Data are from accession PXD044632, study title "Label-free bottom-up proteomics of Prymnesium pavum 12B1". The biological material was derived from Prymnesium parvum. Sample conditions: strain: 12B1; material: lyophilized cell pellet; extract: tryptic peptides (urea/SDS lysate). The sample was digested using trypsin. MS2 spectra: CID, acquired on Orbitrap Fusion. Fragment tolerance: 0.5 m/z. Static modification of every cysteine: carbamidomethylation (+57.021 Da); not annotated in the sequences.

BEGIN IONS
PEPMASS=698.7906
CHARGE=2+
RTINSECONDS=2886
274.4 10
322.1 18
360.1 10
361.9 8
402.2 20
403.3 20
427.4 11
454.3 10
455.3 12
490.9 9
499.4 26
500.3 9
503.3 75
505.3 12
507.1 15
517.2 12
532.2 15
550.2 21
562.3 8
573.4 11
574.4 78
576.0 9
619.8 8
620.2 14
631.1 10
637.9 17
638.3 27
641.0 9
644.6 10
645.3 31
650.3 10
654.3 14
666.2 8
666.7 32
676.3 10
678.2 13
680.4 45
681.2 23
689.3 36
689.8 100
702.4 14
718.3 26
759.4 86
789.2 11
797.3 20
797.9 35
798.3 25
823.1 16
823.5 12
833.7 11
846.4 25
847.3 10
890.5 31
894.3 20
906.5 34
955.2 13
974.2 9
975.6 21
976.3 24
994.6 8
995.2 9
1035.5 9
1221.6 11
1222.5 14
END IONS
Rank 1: MDDEM(+15.99)GGAATQVR (likely, 70%); alternatively M(+15.99)DDEMGGAATQVR (unlikely, 25%)
Same sequence; the site is what is uncertain.
From protein: HP domain-containing protein (AB1Y20_017897, A0AB34JQ23)
Neutral mass: 1395.567 Da
Identified fragments, taking the likeliest candidate:
- 402.2: y_3
- 503.3: y_4
- 574.4: y_5
- 620.2: b_5-H2O
- 638.3: b_5
- 645.3: y_6
- 689.8: prec-H2O++
- 702.4: y_7
- 759.4: y_8
- 823.1: b_8
- 894.3: b_9
- 906.5: y_9
- 1035.5: y_10
- 1222.5: b_12